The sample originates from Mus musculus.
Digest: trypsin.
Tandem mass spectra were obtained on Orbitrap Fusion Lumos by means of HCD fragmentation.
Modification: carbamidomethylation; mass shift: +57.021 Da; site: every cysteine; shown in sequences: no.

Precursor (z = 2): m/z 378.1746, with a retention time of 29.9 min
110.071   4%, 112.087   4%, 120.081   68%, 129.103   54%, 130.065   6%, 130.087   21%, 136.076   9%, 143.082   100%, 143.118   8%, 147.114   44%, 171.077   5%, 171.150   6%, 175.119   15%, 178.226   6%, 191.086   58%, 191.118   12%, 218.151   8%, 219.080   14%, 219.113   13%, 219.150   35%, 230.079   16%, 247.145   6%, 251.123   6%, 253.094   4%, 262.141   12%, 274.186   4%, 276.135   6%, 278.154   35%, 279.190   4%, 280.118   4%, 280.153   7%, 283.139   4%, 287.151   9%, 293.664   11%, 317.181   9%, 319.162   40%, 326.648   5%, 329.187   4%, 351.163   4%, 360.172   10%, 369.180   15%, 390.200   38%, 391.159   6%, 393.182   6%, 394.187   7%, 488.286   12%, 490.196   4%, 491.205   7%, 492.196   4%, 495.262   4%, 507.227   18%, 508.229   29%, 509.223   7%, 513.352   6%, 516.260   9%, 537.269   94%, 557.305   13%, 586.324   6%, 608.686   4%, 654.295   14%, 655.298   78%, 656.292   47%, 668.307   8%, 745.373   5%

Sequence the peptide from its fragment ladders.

For precursor m/z 378.1746 and charge 2+: neutral mass 754.335 Da.

y-ion ladder, read starting at the C-terminus, from H2O plus a proton (19.018):
y1 147.114: +128.096 = K
y2 262.141: +115.027 = D
y3 319.162: +57.021 = G
y4 390.200: +71.038 = A
y5 537.269: +147.069 = F
y6 668.307: +131.038 = M
From: last y ion; to: whole peptide (MH+); difference: 87.03 = S

Result: SMFAGDK, 754.332 Da (calculated).

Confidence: 99%
Fragment ions:
* 147.114 = y1
* 262.141 = y2
* 319.162 = y3
* 390.200 = y4
* 537.269 = y5
* 668.307 = y6
* 219.080 = b2
* 129.103 = y1-18
* 130.087 = y1-17
* 191.086 = a2
* 276.135 = int. FAG
* 120.081 = Imm-F